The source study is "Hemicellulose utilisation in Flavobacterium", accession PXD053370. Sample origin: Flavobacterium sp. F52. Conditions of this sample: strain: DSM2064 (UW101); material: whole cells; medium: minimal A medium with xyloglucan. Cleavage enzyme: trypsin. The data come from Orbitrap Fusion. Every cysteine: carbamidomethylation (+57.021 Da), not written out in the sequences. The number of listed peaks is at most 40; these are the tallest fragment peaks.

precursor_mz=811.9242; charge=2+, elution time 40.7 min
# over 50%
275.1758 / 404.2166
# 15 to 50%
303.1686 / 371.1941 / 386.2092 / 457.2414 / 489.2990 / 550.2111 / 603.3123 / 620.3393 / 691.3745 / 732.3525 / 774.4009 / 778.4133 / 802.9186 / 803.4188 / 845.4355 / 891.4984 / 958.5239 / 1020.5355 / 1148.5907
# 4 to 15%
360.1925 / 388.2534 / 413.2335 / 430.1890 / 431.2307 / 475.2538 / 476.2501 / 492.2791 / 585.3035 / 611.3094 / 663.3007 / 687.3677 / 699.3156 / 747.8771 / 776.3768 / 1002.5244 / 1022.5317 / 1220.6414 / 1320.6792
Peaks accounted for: 388.2534 is y3 | 489.2990 is y4 | 620.3393 is y5 | 691.3745 is y6 | 778.4133 is y7 | 891.4984 is y8 | 1020.5355 is y9 | 1148.5907 is y10 | 475.2538 is b4 | 603.3123 is b5 | 732.3525 is b6 | 845.4355 is b7 | 1002.5244 is y9-H2O | 360.1925 is b3-H2O | 457.2414 is b4-H2O | 585.3035 is b5-H2O | 802.9186 is precursor-H2O++ | 803.4188 is precursor-NH3++
Interpretation: LYTPQELSAMTLQK
Assignment confidence: 0.98
Also possible: none
Monoisotopic mass: 1621.8385 Da | Precursor mass error: -2.9 ppm | Bond coverage: 8 of 13